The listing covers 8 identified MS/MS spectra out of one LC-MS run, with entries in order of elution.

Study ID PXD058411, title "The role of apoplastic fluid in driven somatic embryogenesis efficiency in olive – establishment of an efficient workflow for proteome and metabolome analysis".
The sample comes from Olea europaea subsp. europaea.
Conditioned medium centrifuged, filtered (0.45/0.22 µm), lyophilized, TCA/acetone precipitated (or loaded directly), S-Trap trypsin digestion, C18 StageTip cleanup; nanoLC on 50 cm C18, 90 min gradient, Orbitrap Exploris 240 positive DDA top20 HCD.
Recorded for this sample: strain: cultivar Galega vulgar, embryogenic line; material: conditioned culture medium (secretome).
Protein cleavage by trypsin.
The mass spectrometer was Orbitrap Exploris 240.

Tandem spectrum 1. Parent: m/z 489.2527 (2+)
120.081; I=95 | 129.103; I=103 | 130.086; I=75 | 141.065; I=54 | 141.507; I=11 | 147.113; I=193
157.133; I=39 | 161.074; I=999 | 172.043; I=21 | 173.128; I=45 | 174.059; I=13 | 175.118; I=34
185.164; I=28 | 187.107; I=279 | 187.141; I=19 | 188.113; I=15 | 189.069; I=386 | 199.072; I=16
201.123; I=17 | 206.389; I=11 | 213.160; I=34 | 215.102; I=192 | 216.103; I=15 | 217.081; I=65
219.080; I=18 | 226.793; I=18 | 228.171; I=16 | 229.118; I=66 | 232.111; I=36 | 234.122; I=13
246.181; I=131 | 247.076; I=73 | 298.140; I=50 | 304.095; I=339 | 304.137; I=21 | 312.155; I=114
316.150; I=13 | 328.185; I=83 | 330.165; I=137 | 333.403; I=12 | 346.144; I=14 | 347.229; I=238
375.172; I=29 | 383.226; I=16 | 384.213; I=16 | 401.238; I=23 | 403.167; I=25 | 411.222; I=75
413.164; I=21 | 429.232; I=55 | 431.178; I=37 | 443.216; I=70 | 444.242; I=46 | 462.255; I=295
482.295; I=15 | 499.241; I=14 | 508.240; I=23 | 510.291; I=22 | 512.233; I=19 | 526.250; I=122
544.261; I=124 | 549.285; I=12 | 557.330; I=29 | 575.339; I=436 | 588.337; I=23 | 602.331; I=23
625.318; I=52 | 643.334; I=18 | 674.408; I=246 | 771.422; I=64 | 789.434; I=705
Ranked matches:
1. GMDVIDTVK - confident
Protein match: Peroxidase (OLEA9_A024386, A0A8S0U4X4)
Assigned peaks: y_1 = 147.113, y_2 = 246.181, y_3 = 347.229, y_4 = 462.255, y_5 = 575.339, y_6 = 674.408, y_7 = 789.434, b_2 = 189.069, b_3 = 304.095, b_4 = 403.167, y_1-H2O = 129.103, y_1-NH3 = 130.086, y_2-H2O = 228.171, y_4-H2O = 444.242, y_5-H2O = 557.330, y_7-H2O = 771.422, a_2 = 161.074, internal-TV-CO = 173.128, internal-VI-CO = 185.164, internal-DV-CO = 187.107, internal-DT-H2O = 199.072, internal-TV = 201.123, internal-VI = 213.160, internal-DV = 215.102, internal-DT = 217.081, internal-MD-CO = 219.080, internal-ID = 229.118, internal-MD = 247.076, internal-DTV-H2O = 298.140, internal-IDT-H2O = 312.155, internal-DTV = 316.150, internal-DVI = 328.185, internal-IDT = 330.165, internal-MDV = 346.144, internal-VIDT = 429.232, internal-DVID = 443.216, internal-DV-CO M+1 = 188.113

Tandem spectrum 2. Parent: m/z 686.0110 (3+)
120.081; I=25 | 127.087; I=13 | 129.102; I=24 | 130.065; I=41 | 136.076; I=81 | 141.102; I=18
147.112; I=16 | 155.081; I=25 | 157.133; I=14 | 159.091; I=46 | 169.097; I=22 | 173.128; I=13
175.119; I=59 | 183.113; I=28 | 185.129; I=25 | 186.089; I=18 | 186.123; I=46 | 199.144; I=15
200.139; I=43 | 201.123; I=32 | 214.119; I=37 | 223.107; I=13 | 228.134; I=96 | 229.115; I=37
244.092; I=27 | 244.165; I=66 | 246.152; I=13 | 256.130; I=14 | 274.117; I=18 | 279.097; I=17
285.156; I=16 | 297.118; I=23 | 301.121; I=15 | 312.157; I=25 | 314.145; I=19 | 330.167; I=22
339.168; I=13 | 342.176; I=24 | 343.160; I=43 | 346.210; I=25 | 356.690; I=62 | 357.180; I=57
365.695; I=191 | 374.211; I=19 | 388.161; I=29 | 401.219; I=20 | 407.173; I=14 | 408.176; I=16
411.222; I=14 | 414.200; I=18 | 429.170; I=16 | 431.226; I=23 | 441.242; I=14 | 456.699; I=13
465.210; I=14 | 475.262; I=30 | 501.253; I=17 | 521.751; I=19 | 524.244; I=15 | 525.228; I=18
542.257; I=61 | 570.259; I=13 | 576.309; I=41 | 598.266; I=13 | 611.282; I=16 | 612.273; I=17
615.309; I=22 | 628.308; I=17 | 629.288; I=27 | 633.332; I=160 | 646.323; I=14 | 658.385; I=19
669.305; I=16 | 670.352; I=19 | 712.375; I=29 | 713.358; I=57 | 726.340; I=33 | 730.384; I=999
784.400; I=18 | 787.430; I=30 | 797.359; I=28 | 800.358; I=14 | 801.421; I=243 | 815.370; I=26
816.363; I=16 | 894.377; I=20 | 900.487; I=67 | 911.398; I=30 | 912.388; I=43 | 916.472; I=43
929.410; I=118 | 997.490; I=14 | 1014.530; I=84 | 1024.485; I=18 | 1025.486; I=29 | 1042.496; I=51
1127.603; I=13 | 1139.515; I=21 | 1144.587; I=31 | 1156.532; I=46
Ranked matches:
1. LDQGQSWNINVAPGTTQAR - confident
Protein match: Thaumatin-like protein (E3SU11)
Assigned peaks: y_1 = 175.119, y_2 = 246.152, y_3 = 374.211, y_4 = 475.262, y_5 = 576.309, y_6 = 633.332, y_7 = 730.384, y_7++ = 365.695, y_8 = 801.421, y_8++ = 401.219, y_9 = 900.487, y_10 = 1014.530, y_11 = 1127.603, b_2 = 229.115, b_3 = 357.180, b_4 = 414.200, b_5 = 542.257, b_6 = 629.288, b_7 = 815.370, b_8 = 929.410, b_9 = 1042.496, b_10 = 1156.532, y_7-H2O = 712.375, y_7-NH3 = 713.358, y_7-H2O++ = 356.690, y_8-NH3 = 784.400, b_3-H2O = 339.168, b_5-H2O = 524.244, b_5-NH3 = 525.228, b_6-H2O = 611.282, b_7-H2O = 797.359, b_8-H2O = 911.398, b_8-NH3 = 912.388, b_9-H2O = 1024.485, b_10-NH3 = 1139.515, a_2 = 201.123, internal-PG-CO = 127.087, internal-AP-CO = 141.102, internal-PG = 155.081, internal-AP = 169.097, internal-QG = 186.089, internal-NV-CO = 186.123, internal-NI-CO = 200.139, internal-NV = 214.119, internal-NI = 228.134, internal-DQ = 244.092, internal-PGT = 256.130, internal-SW = 274.117, internal-NVA = 285.156, internal-QGQ = 314.145, internal-NIN = 342.176, internal-SWN = 388.161, internal-DQGQ = 429.170, internal-NINV = 441.242, immonium W = 159.091

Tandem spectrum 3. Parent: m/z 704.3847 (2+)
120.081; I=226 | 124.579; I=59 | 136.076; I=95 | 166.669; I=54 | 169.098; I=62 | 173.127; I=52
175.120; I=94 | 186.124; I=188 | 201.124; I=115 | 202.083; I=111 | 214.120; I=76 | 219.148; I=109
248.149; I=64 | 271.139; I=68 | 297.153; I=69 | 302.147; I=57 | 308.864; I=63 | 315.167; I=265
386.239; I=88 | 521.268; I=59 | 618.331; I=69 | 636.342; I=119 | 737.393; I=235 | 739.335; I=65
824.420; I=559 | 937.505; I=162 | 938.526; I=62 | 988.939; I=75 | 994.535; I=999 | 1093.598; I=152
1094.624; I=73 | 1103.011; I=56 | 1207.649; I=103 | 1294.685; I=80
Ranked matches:
1. ISNVGLSTSINFR - confident
Protein match: L-ascorbate oxidase homolog (OLEA9_A064167, A0A8S0QN07)
Assigned peaks: y_1 = 175.120, y_5 = 636.342, y_6 = 737.393, y_7 = 824.420, y_8 = 937.505, y_9 = 994.535, y_10 = 1093.598, y_11 = 1207.649, y_12 = 1294.685, b_2 = 201.124, b_3 = 315.167, y_5-H2O = 618.331, b_3-H2O = 297.153, a_2 = 173.127, internal-NV-CO = 186.124, internal-SN = 202.083, internal-NV = 214.120, internal-NVG = 271.139, immonium F = 120.081

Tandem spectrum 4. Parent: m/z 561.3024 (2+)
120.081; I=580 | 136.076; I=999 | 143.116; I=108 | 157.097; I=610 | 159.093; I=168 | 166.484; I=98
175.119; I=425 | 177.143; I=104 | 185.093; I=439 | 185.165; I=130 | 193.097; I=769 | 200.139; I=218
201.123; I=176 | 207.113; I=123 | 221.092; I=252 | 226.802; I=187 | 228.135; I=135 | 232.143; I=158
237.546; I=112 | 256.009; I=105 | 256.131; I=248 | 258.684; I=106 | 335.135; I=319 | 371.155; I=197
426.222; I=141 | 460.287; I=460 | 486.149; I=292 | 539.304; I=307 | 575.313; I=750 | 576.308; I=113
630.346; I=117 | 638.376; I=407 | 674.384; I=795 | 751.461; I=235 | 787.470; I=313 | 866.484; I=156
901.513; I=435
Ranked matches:
1. GYNLVDALTR - confident
Protein match: L-ascorbate oxidase homolog (OLEA9_A048283, A0A8S0UG91)
Assigned peaks: y_1 = 175.119, y_4 = 460.287, y_5 = 575.313, y_6 = 674.384, y_7 = 787.470, y_8 = 901.513, b_2 = 221.092, b_3 = 335.135, a_2 = 193.097, internal-NL-CO = 200.139, internal-NL = 228.135, immonium Y = 136.076

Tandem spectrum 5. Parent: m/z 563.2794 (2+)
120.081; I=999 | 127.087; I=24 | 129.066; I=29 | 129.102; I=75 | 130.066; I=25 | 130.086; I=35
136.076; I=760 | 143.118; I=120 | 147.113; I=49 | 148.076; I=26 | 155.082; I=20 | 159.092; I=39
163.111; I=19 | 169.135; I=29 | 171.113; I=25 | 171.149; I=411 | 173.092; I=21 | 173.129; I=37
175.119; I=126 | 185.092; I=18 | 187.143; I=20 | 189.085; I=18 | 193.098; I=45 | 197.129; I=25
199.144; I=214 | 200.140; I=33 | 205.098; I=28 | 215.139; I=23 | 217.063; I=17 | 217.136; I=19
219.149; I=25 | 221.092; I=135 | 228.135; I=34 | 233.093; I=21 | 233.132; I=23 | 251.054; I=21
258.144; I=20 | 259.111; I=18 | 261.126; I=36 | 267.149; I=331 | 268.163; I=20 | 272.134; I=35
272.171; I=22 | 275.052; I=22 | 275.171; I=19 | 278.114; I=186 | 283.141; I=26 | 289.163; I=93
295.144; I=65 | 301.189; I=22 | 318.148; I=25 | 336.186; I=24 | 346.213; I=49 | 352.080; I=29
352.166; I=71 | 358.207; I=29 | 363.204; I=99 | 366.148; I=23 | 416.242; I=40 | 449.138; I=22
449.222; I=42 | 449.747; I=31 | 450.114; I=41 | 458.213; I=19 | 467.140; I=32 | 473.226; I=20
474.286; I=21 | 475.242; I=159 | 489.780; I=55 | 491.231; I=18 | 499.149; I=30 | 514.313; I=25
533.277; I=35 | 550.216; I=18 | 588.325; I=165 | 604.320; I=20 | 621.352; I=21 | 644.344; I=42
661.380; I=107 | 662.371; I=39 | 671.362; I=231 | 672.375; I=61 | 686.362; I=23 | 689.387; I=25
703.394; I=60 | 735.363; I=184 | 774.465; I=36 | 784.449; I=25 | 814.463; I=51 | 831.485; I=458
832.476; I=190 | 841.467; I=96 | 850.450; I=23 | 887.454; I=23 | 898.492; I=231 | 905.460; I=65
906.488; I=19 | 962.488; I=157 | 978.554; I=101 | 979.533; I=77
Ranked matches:
1. YGGIM(+15.99)IWNR - confident
Assigned peaks: y_1 = 175.119, y_2 = 289.163, y_3 = 475.242, y_4 = 588.325, y_5 = 735.363, y_7 = 905.460, y_8 = 962.488, b_2 = 221.092, b_3 = 278.114, y_2-NH3 = 272.134, y_3-NH3 = 458.213, y_5-CH4SO = 671.362, y_6-CH4SO = 784.449, y_7-CH4SO = 841.467, y_8-CH4SO = 898.492, a_2 = 193.098, internal-GGI = 228.135, internal-GIM(+15.99) = 318.148, immonium Y = 136.076, immonium W = 159.092

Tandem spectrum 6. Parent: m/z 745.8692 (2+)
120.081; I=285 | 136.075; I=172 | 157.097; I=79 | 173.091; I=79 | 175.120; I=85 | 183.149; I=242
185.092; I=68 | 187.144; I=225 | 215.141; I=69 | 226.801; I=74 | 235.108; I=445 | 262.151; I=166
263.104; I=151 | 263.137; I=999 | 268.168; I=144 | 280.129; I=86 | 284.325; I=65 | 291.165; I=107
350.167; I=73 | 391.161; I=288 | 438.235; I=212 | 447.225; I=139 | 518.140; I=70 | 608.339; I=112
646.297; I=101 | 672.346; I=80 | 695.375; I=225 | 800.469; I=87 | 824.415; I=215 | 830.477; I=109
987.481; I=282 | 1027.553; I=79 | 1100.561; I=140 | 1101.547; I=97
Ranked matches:
1. DFQLYESGIFSGK - probable
Assigned peaks: y_3 = 291.165, y_4 = 438.235, y_6 = 608.339, y_7 = 695.375, y_8 = 824.415, y_9 = 987.481, y_10 = 1100.561, b_2 = 263.104, b_3 = 391.161, a_2 = 235.108, immonium F = 120.081, immonium Y = 136.075

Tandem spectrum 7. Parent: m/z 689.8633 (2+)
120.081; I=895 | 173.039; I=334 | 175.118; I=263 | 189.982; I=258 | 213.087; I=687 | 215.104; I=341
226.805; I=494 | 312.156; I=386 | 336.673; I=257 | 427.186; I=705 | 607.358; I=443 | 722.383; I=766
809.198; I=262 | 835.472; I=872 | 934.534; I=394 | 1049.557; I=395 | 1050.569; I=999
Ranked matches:
1. ETVDVIDFLTAR - confident
Assigned peaks: y_1 = 175.118, y_5 = 607.358, y_6 = 722.383, y_7 = 835.472, y_8 = 934.534, y_9 = 1049.557, b_2-H2O = 213.087, b_3-H2O = 312.156, b_4-H2O = 427.186, internal-VD = 215.104, immonium F = 120.081

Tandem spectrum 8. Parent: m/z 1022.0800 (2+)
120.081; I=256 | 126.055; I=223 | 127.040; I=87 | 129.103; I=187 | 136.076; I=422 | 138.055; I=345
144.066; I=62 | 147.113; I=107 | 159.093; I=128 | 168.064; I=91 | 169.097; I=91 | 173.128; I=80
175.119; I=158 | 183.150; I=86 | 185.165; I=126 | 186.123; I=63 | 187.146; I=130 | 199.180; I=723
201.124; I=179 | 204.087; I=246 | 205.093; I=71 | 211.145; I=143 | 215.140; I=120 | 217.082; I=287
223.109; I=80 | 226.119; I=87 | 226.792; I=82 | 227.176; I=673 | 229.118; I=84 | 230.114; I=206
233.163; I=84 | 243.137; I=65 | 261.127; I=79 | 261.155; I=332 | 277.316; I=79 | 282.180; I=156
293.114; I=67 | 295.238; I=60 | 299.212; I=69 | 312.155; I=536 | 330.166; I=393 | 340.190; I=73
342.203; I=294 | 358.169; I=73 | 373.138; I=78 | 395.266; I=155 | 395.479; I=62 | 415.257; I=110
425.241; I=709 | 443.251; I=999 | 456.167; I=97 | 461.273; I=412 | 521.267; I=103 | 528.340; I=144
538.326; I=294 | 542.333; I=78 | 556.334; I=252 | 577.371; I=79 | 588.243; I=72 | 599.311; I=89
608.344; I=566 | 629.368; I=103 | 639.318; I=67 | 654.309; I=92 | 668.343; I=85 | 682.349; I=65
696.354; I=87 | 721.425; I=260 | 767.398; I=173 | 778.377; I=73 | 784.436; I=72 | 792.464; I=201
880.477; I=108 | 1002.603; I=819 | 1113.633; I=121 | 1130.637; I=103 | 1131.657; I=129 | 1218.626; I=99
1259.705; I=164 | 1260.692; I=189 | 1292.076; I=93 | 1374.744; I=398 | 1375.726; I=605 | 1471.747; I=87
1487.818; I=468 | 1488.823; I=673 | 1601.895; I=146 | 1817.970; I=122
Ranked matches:
1. IIDTIIDEQPLAIFSLNK - confident
Protein match: Fasciclin-like arabinogalactan 1 (OLEA9_A015667, A0A8S0SSC1)
Assigned peaks: y_1 = 147.113, y_2 = 261.155, y_4 = 461.273, y_5 = 608.344, y_6 = 721.425, y_7 = 792.464, y_9 = 1002.603, y_11 = 1259.705, y_12 = 1374.744, y_13 = 1487.818, b_2 = 227.176, b_3 = 342.203, b_4 = 443.251, b_5 = 556.334, b_7 = 784.436, y_1-H2O = 129.103, y_10-NH3 = 1113.633, b_4-H2O = 425.241, b_5-H2O = 538.326, a_2 = 199.180, a_4 = 415.257, a_5 = 528.340, internal-SL-CO = 173.128, internal-PL-CO = 183.150, internal-TI-CO = 187.146, internal-SL = 201.124, internal-PL = 211.145, internal-TI = 215.140, internal-DT = 217.082, internal-QP = 226.119, internal-ID = 229.118, internal-PLA = 282.180, internal-IDT-H2O = 312.155, internal-IDT = 330.166, internal-DEQ = 373.138, internal-PLAI = 395.266, internal-PLAIF = 542.333, internal-PLAIFS = 629.368, immonium F = 120.081, y_13 M+1 = 1488.823